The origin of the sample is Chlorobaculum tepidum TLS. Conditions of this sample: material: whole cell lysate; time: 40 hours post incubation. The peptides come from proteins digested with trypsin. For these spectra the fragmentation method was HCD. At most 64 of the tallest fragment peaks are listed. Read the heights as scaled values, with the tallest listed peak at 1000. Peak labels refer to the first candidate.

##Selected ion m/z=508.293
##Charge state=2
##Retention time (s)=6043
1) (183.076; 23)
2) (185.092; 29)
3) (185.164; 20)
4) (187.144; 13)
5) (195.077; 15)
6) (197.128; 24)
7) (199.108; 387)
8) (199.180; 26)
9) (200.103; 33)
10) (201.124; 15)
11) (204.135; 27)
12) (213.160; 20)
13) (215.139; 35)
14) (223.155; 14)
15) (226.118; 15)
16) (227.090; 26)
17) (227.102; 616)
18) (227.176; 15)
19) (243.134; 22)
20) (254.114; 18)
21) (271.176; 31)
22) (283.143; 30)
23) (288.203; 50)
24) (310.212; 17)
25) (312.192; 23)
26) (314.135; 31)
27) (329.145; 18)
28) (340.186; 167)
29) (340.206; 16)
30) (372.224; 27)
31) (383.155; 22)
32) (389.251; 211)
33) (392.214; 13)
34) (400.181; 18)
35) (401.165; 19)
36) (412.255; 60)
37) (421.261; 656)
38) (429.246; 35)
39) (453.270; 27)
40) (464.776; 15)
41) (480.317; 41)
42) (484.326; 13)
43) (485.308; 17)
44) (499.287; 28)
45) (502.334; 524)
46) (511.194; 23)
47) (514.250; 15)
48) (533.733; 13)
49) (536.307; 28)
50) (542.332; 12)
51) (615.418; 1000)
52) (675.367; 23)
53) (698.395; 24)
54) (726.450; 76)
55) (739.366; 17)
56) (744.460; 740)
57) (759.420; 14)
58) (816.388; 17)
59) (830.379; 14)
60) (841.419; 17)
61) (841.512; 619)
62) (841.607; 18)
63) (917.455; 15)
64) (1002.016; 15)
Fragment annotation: 615.42: y5; 744.46: y6; 421.26: y7^2; 841.51: y7; 227.10: internal PE; 502.33: y4; 199.11: internal PE-CO; 389.25: y3; 340.19: internal PEI; 726.45: y6-H2O; 412.26: y7-H2O^2; 288.20: y2; 215.14: internal LT; 271.18: y2-NH3; 314.14: internal SPE; 185.09: internal SP; 499.29: prec-H2O^2; 453.27: internal PEIL; 372.22: y3-NH3; 199.18: internal IL-CO; 197.13: internal LT-H2O; 383.16: b4-H2O; 243.13: internal EI; 401.17: b4; 254.11: b3-H2O; 485.31: y4-NH3; 227.18: internal IL; 514.25: b5; 464.78: y8^2; 484.33: y4-H2O; 187.14: internal LT-CO
ID: SSPEILTLR (99%)
PTMs: none; Calculated mass: 1014.5710 Da; Explained intensity: 89%; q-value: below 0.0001; Protein: Shikimate kinase (aroK, Q8KCL0); Protein positions: 105-113; Species: Chlorobaculum tepidum; Precursor neutral mass: 1014.571 Da; Order taken from the database: L8-R9